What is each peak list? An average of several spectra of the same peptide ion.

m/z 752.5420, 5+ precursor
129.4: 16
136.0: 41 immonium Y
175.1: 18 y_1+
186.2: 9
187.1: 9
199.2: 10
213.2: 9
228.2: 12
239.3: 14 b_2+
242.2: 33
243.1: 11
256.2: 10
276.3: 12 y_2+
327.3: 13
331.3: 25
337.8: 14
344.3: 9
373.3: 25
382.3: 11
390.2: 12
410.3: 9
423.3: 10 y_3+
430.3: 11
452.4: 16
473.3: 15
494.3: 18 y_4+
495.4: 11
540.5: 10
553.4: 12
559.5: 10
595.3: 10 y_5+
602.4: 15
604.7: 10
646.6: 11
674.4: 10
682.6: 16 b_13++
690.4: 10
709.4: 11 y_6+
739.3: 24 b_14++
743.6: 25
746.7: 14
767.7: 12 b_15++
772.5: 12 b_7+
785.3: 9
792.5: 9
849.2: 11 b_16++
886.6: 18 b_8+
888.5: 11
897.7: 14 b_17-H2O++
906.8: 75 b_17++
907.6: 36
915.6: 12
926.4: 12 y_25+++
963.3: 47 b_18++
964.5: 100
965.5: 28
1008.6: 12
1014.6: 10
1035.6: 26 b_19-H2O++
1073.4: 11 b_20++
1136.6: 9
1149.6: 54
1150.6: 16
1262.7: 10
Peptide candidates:
- THLGHLLNPGDHALGYDLYGAN[Deamidated]LNDDDM[Oxidation]NTAM[Oxidation]TR, probability 0.40
- THLGHLLNPGDHALGYDLYGANLN[Deamidated]DDDM[Oxidation]NTAM[Oxidation]TR, probability 0.30
- THLGHLLN[Deamidated]PGDHALGYDLYGANLNDDDM[Oxidation]NTAM[Oxidation]TR, probability 0.20
- THLGHLLNPGDHALGYDLYGANLNDDDM[Oxidation]N[Deamidated]TAM[Oxidation]TR, probability 0.05

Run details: Biological source: Zea mays. For these spectra the fragmentation method was HCD. MS2 resolution: low (0.5 m/z tolerance).